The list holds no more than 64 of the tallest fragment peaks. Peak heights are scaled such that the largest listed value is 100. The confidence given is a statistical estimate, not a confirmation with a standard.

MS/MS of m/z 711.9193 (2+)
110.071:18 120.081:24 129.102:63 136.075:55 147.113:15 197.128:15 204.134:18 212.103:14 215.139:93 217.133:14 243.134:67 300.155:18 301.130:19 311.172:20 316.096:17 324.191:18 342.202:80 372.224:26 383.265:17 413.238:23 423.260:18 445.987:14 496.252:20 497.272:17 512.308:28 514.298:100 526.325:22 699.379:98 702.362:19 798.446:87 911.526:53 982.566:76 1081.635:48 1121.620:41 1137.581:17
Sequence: EIVVALVGQPNVGK
Certainty: secure, 99%
Not ruled out: none in contention
Monoisotopic mass: 1421.8242 Da | Precursor error: -0.1 ppm | Intensity explained: 72% | Backbone bonds with an ion: 9 of 13 | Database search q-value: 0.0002 | Source protein: Ferrous iron transport protein B (feoB, B9L867) | Position in protein: 3-16 | Stretches of unproven order: E1-I2, G8-Q9, P10-V12
Matched peaks: y5 at 514.298; y7 at 699.379; a2 at 215.139; y8 at 798.446; b3 at 342.202; y10 at 982.566; b2 at 243.134; y1-H2O at 129.102; y9 at 911.526; y11 at 1081.635; b5 at 512.308; int(PNV) at 311.172; y2 at 204.134; b3-H2O at 324.191; b4-H2O at 423.260; y5-NH3 at 497.272; int(IVVA) at 383.265; y1 at 147.113; int(PN) at 212.103

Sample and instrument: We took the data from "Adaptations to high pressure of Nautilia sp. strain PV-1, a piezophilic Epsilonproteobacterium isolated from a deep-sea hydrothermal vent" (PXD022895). Sample origin: Nautilia sp. PV-1. The sample: strain: PV-1; material: cells; genome: NZ_CP026530. The digesting enzyme was trypsin. Data were collected on Q Exactive HF.